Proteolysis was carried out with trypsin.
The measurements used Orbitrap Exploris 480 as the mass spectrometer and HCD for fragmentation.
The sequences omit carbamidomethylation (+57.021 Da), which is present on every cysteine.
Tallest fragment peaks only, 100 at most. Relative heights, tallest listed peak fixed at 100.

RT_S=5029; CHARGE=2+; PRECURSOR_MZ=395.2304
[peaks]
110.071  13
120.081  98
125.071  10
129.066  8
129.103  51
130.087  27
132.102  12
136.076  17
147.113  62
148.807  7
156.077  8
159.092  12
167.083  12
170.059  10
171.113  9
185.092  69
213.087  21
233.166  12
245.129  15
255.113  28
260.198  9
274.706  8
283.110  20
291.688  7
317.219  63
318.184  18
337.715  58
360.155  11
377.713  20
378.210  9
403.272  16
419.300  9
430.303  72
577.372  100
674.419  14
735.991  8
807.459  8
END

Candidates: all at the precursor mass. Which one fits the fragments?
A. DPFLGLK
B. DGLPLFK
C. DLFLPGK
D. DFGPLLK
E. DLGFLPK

Which one? A, DPFLGLK. Matched b and y fragment ions: 9 for A, 3 for B, 3 for C, 4 for D and 3 for E.

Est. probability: 0.99
Explained peaks: 147.11 is y1 +K | 260.20 is y2 +L | 317.22 is y3 +G | 430.30 is y4 +L | 577.37 is y5 +F | 674.42 is y6 +P | 337.72 is y6 2+ | 213.09 is b2 +DP | 360.16 is b3 +F | 129.10 is y1-H2O | 130.09 is y1-NH3 | 185.09 is a2 | 171.11 is int(LG) | 245.13 is int(PF) | 318.18 is int(FLG) | 120.08 is immonium F